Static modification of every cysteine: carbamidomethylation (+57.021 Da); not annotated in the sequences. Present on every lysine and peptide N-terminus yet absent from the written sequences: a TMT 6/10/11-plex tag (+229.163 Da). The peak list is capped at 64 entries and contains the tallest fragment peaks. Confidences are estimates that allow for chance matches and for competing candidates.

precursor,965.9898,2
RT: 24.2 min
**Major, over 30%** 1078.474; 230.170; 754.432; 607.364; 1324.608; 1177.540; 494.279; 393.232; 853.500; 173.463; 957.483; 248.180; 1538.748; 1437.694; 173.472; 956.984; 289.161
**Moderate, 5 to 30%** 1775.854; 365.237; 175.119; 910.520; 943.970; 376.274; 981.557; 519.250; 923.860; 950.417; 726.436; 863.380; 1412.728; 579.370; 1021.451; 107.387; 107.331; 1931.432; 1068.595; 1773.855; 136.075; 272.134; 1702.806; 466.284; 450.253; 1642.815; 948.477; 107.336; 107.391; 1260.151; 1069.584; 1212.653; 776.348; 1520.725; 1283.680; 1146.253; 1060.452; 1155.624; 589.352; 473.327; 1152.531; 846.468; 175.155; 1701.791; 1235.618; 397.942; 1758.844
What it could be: {"YTLFVGASSGAETENR": "almost certain"}
Modified residues: only the fixed ones; Molecular formula: C81[13C]4H132N21[15N]O29; Error: +0.8 ppm; Protein's organism: Chaetomium thermophilum; Precursor neutral mass: 1929.965 Da
Annotation: y1+ at 175.119, y2+ at 289.161, y4+ at 519.250, y7+ at 776.348, y8+ at 863.380, y9+ at 950.417, y10+ at 1021.451, y11+ at 1078.474, y12+ at 1177.540, y13+ at 1324.608, y14+ at 1437.694, y15+ at 1538.748, b1+ at 393.232, b2+ at 494.279, b3+ at 607.364, b4+ at 754.432, b5+ at 853.500, b6+ at 910.520, b7+ at 981.557, b8+ at 1068.595, b9+ at 1155.624, b10+ at 1212.653, b11+ at 1283.680, b12+ at 1412.728, b14+ at 1642.815, y2-NH3+ at 272.134, y11-H2O+ at 1060.452, y15-H2O+ at 1520.725, b3-H2O+ at 589.352, a1+ at 365.237, a2+ at 466.284, a3+ at 579.370, a4+ at 726.436, prec-H2O++ at 956.984, prec-NH3++ at 957.483, imm(Y) at 136.075, tag ion at 230.170

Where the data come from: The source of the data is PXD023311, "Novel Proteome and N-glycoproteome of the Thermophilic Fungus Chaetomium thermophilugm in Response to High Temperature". This one is from Thermochaetoides thermophila. Conditions of this sample: strain: CGMCC 3.17990; material: mycelium; medium: CCM medium; time: 3 days growth; temperature: 30, 50 and 55 °C mixed in one TMT set; fraction: 4. The enzyme used for digestion was trypsin. The measurements used Q Exactive Plus as the mass spectrometer and HCD for fragmentation.